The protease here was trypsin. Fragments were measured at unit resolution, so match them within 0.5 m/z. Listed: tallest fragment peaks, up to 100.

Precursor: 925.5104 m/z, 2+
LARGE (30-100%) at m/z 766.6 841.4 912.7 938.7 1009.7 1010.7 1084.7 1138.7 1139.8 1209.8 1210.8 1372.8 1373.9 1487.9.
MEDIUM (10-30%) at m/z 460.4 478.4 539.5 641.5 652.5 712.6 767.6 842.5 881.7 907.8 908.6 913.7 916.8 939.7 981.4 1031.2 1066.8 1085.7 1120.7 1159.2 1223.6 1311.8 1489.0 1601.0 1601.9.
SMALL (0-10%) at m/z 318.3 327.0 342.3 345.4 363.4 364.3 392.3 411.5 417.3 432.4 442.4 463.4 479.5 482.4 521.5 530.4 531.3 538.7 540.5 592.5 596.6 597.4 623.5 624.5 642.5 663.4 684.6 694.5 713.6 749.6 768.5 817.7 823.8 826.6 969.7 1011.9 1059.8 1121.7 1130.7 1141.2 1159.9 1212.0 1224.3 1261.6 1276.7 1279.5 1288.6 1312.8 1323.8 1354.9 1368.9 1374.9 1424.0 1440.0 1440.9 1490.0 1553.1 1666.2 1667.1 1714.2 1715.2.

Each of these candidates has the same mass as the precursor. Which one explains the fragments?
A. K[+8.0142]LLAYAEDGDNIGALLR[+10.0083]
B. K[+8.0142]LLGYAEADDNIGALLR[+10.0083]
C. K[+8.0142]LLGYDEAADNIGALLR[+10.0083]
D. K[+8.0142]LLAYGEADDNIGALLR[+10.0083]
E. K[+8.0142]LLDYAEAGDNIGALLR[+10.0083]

E fits best. Per candidate, the matched b and y ions number 21 for A, 18 for B, 18 for C, 19 for D and 28 for E.

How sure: 0.99
Fragment assignments:
y10 1009.7
y11 1138.7
y13 1372.8
y7 766.6
y9 938.7
y12 1209.8
y13 13C 1373.9
y12 13C 1210.8
b10 1084.7
b7 841.4
y11 13C 1139.8
b8 912.7
y10 13C 1010.7
y14 1487.9
y5 539.5
precursor-H2O++ 916.8
b4 478.4
b6 712.6
y9 13C 939.7
b4-H2O 460.4
y7 13C 767.6
y15 1601.0
y8 881.7
y15 13C 1601.9
y14 13C 1489.0
b5 641.5
b10 13C 1085.7
y11-H2O 1120.7
b7 13C 842.5
b12 1311.8
y6 652.5
b8 13C 913.7
b3-H2O 345.4
y4 482.4
b9 969.7
b12 13C 1312.8
b6-H2O 694.5
b4 13C 479.5
b6 13C 713.6
b3 363.4
a6 684.6
b15 1553.1
y3 411.5
b5-NH3 624.5
b14 1440.0
y5-H2O 521.5
b14 13C 1440.9
y7-NH3 749.6
b5 13C 642.5
b5-H2O 623.5
y5 13C 540.5
y13-H2O 1354.9
b13 1368.9